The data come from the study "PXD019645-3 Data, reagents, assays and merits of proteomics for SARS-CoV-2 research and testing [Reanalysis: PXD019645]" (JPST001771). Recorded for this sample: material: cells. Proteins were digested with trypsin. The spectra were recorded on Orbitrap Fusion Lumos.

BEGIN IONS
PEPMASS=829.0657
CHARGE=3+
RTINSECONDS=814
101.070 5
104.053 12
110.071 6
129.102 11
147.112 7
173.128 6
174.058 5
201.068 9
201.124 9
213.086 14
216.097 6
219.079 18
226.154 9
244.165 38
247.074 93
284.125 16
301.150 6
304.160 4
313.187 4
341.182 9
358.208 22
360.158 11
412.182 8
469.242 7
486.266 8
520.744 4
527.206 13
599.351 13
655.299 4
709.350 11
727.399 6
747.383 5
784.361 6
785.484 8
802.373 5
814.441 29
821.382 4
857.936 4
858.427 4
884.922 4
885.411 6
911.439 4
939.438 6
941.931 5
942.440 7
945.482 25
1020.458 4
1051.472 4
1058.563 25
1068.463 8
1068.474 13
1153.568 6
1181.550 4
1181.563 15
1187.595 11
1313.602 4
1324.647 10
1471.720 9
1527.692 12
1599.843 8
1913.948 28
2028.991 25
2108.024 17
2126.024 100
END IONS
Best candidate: MDLPDAQDKFHELMSQLQNPK (confident)
Chemical formula: C107H169N29O35S2 | Precursor error: -1.0 ppm | Explained intensity: 77% | Cleavages seen: 17 of 20 | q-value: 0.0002 | Stretches of unproven order: M1-D2, A6-Q7, F10-H11
Fragment matches: y1 147.11 | y2 244.17 | y3 358.21 | y4 486.27 | y5 599.35 | y6 727.40 | y7 814.44 | y8 945.48 | y9 1058.56 | y10 1187.60 | y12 1471.72 | y13 1599.84 | y14(2+) 857.94 | y16 1913.95 | y17 2028.99 | y18 2126.02 | y18(3+) 709.35 | b2 247.07 | b3 360.16 | y1-H2O 129.10 | y2-H2O 226.15 | y3-NH3 341.18 | y4-NH3 469.24 | y18-H2O 2108.02 | a2 219.08 | int. PD 213.09 | int. SQ 216.10 | int. PDA 284.13 | int. PDAQ 412.18 | int. PDAQD 527.21 | int. PDAQDK 655.30 | immonium Q 101.07 | immonium M 104.05 | immonium H 110.07